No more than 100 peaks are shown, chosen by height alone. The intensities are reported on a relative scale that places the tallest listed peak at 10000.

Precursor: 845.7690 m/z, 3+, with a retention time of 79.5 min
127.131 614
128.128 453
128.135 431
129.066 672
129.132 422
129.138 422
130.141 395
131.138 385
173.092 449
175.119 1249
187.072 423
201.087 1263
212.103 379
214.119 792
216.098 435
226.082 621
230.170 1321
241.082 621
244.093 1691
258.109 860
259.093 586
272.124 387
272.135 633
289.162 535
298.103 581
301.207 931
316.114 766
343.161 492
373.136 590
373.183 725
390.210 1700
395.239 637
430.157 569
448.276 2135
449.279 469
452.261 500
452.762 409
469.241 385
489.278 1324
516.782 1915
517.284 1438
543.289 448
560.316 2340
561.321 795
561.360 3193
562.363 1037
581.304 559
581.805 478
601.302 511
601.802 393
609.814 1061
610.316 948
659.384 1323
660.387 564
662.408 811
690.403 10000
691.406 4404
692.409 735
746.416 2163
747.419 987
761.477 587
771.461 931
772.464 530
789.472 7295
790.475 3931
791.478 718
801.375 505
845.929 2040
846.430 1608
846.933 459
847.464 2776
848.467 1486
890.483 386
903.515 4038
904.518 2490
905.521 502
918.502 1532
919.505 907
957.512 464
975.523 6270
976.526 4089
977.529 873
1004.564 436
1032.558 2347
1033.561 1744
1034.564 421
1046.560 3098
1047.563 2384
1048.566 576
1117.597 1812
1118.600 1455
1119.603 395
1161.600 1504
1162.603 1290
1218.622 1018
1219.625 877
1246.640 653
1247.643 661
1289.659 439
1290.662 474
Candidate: [+229.1629]-AFLEVNEEGAEAAGATSVAVTNR, probability 99%
Precursor mass error: +1.4 ppm | Share of listed intensity explained: 89% | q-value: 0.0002 | Stretches of unproven order: none
Labelled peaks:
m/z 127.131: reporter ion
m/z 128.128: reporter ion
m/z 128.135: reporter ion
m/z 129.066: int(GA)
m/z 129.132: reporter ion
m/z 129.138: reporter ion
m/z 130.141: reporter ion
m/z 131.138: reporter ion
m/z 173.092: int(AT)
m/z 175.119: y_1
m/z 187.072: int(EG)
m/z 201.087: int(AE)
m/z 214.119: int(VN)
m/z 216.098: int(TN)
m/z 226.082: int(NE-H2O)
m/z 230.170: whole tag
m/z 241.082: int(EE-H2O)
m/z 244.093: int(NE)
m/z 258.109: int(EGA)
m/z 259.093: int(EE)
m/z 272.124: int(AEA)
m/z 272.135: y_2-NH3
m/z 289.162: y_2
m/z 298.103: int(EEG-H2O)
m/z 301.207: b_1
m/z 316.114: int(EEG)
m/z 343.161: int(EVN)
m/z 373.136: int(NEE)
m/z 373.183: y_3-NH3
m/z 390.210: y_3
m/z 430.157: int(NEEG)
m/z 448.276: b_2
m/z 449.279: b_2 M+1
m/z 489.278: y_4
m/z 543.289: y_5-NH3
m/z 560.316: y_5
m/z 561.321: y_5 M+1
m/z 561.360: b_3
m/z 562.363: b_3 M+1
m/z 659.384: y_6
m/z 660.387: y_6 M+1
m/z 662.408: a_4
m/z 690.403: b_4
m/z 691.406: b_4 M+1
m/z 692.409: b_4 M+2
m/z 746.416: y_7
m/z 747.419: y_7 M+1
m/z 761.477: a_5
m/z 771.461: b_5-H2O
m/z 772.464: b_5-H2O M+1
m/z 789.472: b_5
m/z 790.475: b_5 M+1
m/z 791.478: b_5 M+2
m/z 847.464: y_8
m/z 848.467: y_8 M+1
m/z 903.515: b_6
m/z 904.518: b_6 M+1
m/z 905.521: b_6 M+2
m/z 918.502: y_9
m/z 919.505: y_9 M+1
m/z 957.512: y_10-H2O
m/z 975.523: y_10
m/z 976.526: y_10 M+1
m/z 977.529: y_10 M+2
m/z 1004.564: a_7
m/z 1032.558: b_7
m/z 1033.561: b_7 M+1
m/z 1034.564: b_7 M+2
m/z 1046.560: y_11
m/z 1047.563: y_11 M+1
m/z 1048.566: y_11 M+2
m/z 1117.597: y_12
m/z 1118.600: y_12 M+1
m/z 1119.603: y_12 M+2
m/z 1161.600: b_8
m/z 1162.603: b_8 M+1
m/z 1218.622: b_9
m/z 1219.625: b_9 M+1
m/z 1246.640: y_13
m/z 1247.643: y_13 M+1
m/z 1289.659: b_10
m/z 1290.662: b_10 M+1

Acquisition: Derived from Drosophila melanogaster. Proteolysis was carried out with trypsin. Note that the data were acquired on Orbitrap Fusion with HCD fragmentation.